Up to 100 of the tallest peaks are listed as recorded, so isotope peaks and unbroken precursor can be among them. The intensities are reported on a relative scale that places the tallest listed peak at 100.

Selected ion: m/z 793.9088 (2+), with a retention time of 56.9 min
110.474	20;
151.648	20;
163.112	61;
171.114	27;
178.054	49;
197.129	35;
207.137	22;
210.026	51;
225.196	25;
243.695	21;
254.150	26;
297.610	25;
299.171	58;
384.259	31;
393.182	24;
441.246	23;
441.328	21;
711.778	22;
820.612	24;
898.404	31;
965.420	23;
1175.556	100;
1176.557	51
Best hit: AGLGLPLLSEDQDMK
Confidence: fairly confident, 90%
PTMs: none
Elemental formula: C68H115N17O24S
Calculated monoisotopic mass: 1585.8022 Da
Precursor mass error: +0.6 ppm
Share of listed intensity explained: 32%
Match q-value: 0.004
Neutral mass: 1585.803 Da
Order not shown by the fragments: A1-G4, P6-L7, L8-Q12, D13-K15
Matched peaks: 393.182 [y3], 965.420 [y8], 1175.556 [y10], 299.171 [b4], 1176.557 [y10 13C]

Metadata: Protease for the digest: trypsin. Note that the data were acquired on Q Exactive with HCD fragmentation.